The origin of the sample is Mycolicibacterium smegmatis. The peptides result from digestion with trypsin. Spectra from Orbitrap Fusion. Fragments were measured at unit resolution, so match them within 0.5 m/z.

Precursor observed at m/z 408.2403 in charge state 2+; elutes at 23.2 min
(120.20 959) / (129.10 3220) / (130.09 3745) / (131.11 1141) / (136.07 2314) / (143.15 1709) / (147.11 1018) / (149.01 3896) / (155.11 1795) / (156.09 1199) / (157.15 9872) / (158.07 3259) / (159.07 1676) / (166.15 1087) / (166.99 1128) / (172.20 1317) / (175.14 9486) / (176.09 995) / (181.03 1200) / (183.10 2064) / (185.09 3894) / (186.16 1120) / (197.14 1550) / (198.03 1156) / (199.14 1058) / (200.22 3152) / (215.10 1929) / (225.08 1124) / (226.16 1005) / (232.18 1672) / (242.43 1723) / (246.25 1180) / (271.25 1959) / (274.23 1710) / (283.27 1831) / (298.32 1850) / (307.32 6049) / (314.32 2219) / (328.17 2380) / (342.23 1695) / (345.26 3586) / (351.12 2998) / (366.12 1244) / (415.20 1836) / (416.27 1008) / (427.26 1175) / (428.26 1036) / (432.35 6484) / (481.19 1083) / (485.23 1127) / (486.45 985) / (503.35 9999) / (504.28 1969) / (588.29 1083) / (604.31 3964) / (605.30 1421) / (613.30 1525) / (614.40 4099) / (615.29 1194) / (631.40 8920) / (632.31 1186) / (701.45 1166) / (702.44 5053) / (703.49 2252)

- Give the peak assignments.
  - 175.14: y1
- 345.26: y3
- 432.35: y4
- 503.35: y5
- 631.40: y6
- 702.44: y7
- 185.09: b2
- 271.25: y2-17
- 157.15: a2 or y1-18
- 504.28: y5 13C
- 632.31: y6 13C
- 703.49: y7 13C

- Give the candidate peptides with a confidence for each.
  LAQASGLR
P(correct): 98%

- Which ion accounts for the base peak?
  m/z 503.35 is identified as y5, representing the last 5 residues (ASGLR), charge 1+.